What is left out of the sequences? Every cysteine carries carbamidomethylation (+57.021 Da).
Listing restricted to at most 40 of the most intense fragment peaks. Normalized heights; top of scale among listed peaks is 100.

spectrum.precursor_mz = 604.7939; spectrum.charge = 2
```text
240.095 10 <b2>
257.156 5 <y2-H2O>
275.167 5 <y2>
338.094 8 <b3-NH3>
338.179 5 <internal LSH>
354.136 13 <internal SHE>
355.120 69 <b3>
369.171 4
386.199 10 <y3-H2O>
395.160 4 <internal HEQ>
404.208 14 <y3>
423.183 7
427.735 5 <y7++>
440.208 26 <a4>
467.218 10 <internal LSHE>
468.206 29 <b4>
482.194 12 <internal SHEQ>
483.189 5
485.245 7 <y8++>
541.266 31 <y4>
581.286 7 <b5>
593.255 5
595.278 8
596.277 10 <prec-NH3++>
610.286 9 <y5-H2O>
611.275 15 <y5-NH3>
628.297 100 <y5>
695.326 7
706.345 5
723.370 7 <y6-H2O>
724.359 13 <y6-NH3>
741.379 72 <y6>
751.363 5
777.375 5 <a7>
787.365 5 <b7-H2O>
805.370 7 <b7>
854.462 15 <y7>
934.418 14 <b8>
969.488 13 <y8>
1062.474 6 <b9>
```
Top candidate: (-18.01)-EQDLLSHEQK [0.75]
Observed mass: 1207.573 Da

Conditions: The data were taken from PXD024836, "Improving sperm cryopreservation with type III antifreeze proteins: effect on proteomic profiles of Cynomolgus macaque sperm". The sample: organism: Macaca fascicularis; material: sperm. Proteins were subjected to digestion with trypsin. Instrument | timsTOF Pro.